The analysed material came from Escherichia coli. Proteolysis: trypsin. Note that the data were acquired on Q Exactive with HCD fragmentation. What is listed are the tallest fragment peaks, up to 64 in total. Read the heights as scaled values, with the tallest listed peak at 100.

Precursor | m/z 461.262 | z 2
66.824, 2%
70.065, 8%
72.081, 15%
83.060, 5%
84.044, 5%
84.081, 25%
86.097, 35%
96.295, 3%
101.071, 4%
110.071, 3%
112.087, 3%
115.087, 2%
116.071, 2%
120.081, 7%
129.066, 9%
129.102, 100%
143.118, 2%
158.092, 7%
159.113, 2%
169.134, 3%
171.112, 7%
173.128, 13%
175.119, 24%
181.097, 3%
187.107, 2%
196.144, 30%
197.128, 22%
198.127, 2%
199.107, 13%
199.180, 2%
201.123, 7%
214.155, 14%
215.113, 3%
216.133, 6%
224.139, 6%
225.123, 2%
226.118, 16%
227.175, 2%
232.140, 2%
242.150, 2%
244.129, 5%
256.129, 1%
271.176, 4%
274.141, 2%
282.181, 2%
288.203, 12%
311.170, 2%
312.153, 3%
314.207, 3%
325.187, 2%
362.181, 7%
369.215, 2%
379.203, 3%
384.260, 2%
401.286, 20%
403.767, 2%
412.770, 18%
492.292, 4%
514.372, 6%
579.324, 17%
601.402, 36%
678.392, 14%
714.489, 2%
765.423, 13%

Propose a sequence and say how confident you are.
[Carbamidomethyl]-VSVSIFGR (confidence 0.90)

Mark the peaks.
ion	m/z
y1	175.12
y2	232.14
y4	492.29
y5	579.32
y6	678.39
y7	765.42
b2	244.13
y1-NH3	158.09
y2-NH3	215.11
y3-NH3	362.18
b2-H2O	226.12
b3-H2O	325.19
a1	129.10
a2	216.13
internal-SV-CO	159.11
internal-SI-CO	173.13
internal-SV	187.11
internal-SI	201.12
internal-SVS-H2O	256.13
internal-SVS	274.14
imm. V	72.08
imm. L/I	86.10
imm. R-NH3	112.09
imm. F	120.08